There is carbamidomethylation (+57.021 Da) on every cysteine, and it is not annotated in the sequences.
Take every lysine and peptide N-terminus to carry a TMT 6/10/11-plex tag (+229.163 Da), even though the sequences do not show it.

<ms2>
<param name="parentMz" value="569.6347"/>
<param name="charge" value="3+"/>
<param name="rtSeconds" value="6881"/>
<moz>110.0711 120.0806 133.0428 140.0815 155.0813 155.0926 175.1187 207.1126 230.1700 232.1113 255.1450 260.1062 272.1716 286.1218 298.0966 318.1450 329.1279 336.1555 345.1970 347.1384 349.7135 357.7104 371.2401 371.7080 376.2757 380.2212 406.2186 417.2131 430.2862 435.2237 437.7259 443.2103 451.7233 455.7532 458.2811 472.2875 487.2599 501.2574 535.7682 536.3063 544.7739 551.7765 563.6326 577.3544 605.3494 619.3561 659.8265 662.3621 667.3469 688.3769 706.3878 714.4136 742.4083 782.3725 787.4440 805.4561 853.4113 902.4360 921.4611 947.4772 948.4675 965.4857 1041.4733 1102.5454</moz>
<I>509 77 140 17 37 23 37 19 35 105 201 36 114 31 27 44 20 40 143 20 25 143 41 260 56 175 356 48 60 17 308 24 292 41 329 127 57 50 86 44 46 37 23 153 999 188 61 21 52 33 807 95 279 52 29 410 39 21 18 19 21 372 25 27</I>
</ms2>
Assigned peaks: y1 = 175.1187; y2 = 272.1716; y3 = 371.2401; y4 = 472.2875; y5 = 619.3561; y6 = 706.3878; y7 = 805.4561; y8 = 965.4857; y9 = 1102.5454; y9^2 = 551.7765; b1 = 345.1970; b2 = 458.2811; b3 = 605.3494; b4 = 742.4083; b4^2 = 371.7080; b5 = 902.4360; b5^2 = 451.7233; b6^2 = 501.2574; b7^2 = 544.7739; y2-NH3 = 255.1450; y6-H2O = 688.3769; y7-H2O = 787.4440; y8-H2O = 947.4772; y8-NH3 = 948.4675; b7-H2O^2 = 535.7682; b9-H2O^2 = 659.8265; a2 = 430.2862; a3 = 577.3544; a4 = 714.4136; parent-H2O^3 = 563.6326; int. CV-CO = 232.1113; int. CV = 260.1062; int. HC = 298.0966; int. SFT-H2O = 318.1450; int. CVS-H2O = 329.1279; int. SFT = 336.1555; int. CVS = 347.1384; int. VSFT = 435.2237; immonium H = 110.0711; immonium F = 120.0806; immonium C(cam) = 133.0428; whole tag = 230.1700
Call: DLFHCVSFTVPR (confident, 99%)
Mods: only the fixed ones
Molecular formula: C75[13C]4H120N19[15N]O20S
Theoretical neutral mass: 1705.8813 Da
Mass error: +0.6 ppm
Cleavages seen: 11 of 11

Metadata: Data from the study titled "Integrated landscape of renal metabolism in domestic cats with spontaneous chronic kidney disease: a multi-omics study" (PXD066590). Sample source (organism): Felis catus. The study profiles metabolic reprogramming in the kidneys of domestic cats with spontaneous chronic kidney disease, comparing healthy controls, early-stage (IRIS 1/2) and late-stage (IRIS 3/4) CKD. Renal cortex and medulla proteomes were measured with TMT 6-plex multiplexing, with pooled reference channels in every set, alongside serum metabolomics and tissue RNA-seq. Sample conditions: material: kidney medulla. Proteins were proteolysed with trypsin. Measurements were performed with Orbitrap Fusion Lumos as the instrument.